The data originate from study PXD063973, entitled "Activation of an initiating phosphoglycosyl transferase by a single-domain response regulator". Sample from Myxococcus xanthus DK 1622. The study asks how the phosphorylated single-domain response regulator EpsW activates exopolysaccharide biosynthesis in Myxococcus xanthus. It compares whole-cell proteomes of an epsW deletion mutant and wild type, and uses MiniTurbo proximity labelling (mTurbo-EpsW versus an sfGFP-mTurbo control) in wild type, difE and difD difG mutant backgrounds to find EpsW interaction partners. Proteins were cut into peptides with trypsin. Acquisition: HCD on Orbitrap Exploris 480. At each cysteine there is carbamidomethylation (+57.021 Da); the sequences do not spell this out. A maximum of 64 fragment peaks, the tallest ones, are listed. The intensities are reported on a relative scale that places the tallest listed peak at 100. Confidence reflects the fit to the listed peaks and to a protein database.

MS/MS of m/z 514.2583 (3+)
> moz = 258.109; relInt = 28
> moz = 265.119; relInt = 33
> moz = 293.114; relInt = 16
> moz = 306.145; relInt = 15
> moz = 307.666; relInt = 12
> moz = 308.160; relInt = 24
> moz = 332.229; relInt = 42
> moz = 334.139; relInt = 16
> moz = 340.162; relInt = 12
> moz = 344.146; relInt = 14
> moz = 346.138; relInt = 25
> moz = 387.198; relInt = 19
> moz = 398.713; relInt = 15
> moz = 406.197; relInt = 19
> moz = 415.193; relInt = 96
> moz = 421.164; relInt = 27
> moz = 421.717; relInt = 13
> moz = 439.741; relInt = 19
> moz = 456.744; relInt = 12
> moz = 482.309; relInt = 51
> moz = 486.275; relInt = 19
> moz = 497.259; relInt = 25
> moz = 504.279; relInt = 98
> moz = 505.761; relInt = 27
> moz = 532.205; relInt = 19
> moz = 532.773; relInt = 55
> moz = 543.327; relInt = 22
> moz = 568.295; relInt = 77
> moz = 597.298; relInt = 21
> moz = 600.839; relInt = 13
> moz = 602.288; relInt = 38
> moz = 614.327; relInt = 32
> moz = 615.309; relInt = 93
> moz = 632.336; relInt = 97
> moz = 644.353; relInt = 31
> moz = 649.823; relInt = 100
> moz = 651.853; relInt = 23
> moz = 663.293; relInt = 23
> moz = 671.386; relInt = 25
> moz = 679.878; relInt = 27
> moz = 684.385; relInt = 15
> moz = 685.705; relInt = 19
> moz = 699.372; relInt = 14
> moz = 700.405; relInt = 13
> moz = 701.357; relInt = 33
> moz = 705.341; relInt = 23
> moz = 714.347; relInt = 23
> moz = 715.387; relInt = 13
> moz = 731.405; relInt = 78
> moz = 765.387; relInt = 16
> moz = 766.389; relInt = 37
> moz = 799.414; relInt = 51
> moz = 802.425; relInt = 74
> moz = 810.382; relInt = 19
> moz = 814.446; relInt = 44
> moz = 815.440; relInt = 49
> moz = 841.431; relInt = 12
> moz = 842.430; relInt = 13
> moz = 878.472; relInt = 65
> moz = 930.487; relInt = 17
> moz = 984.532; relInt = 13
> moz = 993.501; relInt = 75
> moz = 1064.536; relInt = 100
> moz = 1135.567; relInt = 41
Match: LEYAADFVQGDGKK
Confidence: 0.99
PTMs: none
Theoretical neutral mass: 1539.7569 Da
Bonds covered: 10 of 13
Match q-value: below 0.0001
Protein match: Type I restriction enzyme R protein N-terminal domain-containing protein (MXAN_6798, Q1CXF8)
Protein positions: 50-63
Observed mass: 1539.753 Da
Peak identities: 332.229 = y3, 504.279 = y5, 632.336 = y6, 731.405 = y7, 878.472 = y8, 439.741 = y8 2+, 993.501 = y9, 497.259 = y9 2+, 1064.536 = y10, 532.773 = y10 2+, 1135.567 = y11, 568.295 = y11 2+, 649.823 = y12 2+, 714.347 = y13 2+, 406.197 = b3, 663.293 = b6, 614.327 = y6-H2O, 615.309 = y6-NH3, 307.666 = y6-H2O 2+, 308.160 = y6-NH3 2+, 705.341 = y13-H2O 2+, 258.109 = internal AAD, 265.119 = internal EY-CO, 293.114 = internal EY, 306.145 = internal YAA, 334.139 = internal ADF